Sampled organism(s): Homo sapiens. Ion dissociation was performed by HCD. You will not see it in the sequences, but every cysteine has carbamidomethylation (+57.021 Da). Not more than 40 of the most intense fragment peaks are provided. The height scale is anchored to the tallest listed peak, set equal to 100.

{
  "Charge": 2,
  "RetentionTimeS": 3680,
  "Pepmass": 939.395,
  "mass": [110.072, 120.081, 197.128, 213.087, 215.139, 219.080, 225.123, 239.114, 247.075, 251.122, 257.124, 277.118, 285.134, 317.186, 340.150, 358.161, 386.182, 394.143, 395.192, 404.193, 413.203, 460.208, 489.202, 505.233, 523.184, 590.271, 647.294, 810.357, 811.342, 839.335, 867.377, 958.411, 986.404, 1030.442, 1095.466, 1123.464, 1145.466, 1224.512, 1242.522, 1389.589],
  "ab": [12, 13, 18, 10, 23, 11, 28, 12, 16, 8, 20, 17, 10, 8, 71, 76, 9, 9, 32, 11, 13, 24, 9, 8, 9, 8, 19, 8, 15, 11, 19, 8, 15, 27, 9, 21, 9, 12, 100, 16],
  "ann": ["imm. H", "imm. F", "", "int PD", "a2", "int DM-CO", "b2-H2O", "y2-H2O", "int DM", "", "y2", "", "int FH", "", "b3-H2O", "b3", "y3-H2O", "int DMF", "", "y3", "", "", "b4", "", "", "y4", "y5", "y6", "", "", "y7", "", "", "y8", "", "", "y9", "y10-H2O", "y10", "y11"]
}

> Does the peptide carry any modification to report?
The answer is no.

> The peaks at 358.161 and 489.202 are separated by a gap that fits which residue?
Observed 131.041, residue mass 131.040, matched to methionine (M).

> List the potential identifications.
1) ELDMFPDYGYGWFHT (confidence 0.99)

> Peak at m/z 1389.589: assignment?
At m/z 1389.589: y11, corresponding to the last 11 residues (FPDYGYGWFHT), charge 1+.

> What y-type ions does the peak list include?
y2, y3, y4, y5, y6, y7, y8, y9, y10 and y11.

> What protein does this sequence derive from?
D-amino-acid oxidase (DAO, P14920), residues 121 to 135.